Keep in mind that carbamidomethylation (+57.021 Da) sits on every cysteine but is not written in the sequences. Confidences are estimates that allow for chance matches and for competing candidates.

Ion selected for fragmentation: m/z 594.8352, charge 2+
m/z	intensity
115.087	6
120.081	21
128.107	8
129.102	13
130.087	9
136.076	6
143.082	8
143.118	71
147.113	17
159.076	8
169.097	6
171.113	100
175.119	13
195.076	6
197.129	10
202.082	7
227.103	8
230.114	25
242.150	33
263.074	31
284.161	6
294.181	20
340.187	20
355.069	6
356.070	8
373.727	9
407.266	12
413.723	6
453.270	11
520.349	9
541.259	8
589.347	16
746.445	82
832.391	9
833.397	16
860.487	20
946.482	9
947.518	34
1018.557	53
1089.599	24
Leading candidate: VAASNPELIFK
Certainty: 0.99
Formula: C55H89N13O16
Precursor mass error: +0.7 ppm
Protein match: Succinate--CoA ligase [GDP-forming] subunit beta, mitochondrial (SUCLG2, Q96I99)
Position in protein: 180-190
Protein's organism: Homo sapiens
Interpreted peaks: y1 (147.113), y2 (294.181), y3 (407.266), y4 (520.349), y6 (746.445), y6^2 (373.727), y7 (860.487), y8 (947.518), y9 (1018.557), y10 (1089.599), b2 (171.113), b3 (242.150), y1-H2O (129.102), y1-NH3 (130.087), a2 (143.118), int AA-CO (115.087), int AA (143.082), int AS (159.076), int SN (202.082), int PE (227.103), int AAS (230.114), int PEL (340.187), int PELI (453.270), Imm-F (120.081)

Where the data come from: Organism of origin: Homo sapiens. Sample conditions: method: Q Exactive, LC-MS/MS. The fragments were produced by HCD.